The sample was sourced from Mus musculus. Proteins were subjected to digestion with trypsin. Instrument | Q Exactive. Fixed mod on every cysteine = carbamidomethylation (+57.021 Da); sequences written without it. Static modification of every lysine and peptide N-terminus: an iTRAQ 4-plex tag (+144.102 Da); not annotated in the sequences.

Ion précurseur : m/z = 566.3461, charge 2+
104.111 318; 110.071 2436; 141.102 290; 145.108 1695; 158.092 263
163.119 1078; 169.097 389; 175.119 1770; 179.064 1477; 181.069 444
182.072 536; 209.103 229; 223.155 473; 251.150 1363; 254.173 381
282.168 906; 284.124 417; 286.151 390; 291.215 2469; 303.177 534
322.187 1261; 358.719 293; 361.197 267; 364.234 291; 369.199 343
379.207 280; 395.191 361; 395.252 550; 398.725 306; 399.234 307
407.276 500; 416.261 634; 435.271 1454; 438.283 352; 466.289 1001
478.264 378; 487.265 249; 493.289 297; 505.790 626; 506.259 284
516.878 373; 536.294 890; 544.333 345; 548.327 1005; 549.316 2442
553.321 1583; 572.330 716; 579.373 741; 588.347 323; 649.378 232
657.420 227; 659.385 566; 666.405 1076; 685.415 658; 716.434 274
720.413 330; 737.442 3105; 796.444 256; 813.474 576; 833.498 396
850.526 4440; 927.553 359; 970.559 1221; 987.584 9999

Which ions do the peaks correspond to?
imm(H) = 110.071, whole tag = 145.108, y1-NH3 = 158.092, y1 = 175.119, a1 = 254.173, b1 = 282.168, y2-NH3 = 286.151, y2 = 303.177, int AIH = 322.187, b5(2+) = 358.719, int IHL = 364.234, int HLQ = 379.207, b2 = 395.252, y3-NH3 = 399.234, y3 = 416.261, int LAIH = 435.271, b3 = 466.289, y4-NH3 = 536.294, y4 = 553.321, b4 = 579.373, y5-NH3 = 649.378, y5 = 666.405, b5 = 716.434, y6-NH3 = 720.413, y6 = 737.442, y7-NH3 = 833.498, y7 = 850.526

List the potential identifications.
HLAIHLQR (99%)

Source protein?
Aspartyl aminopeptidase (Dnpep, Q9Z2W0), residues 164 to 171 (shared; other genes: 1).

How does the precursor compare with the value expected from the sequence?
Compared with the calculated m/z (566.3470), the error amounts to -1.6 ppm.

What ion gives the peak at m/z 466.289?
The peak at m/z 466.289 is b3: the first 3 residues (HLA), charge 1+.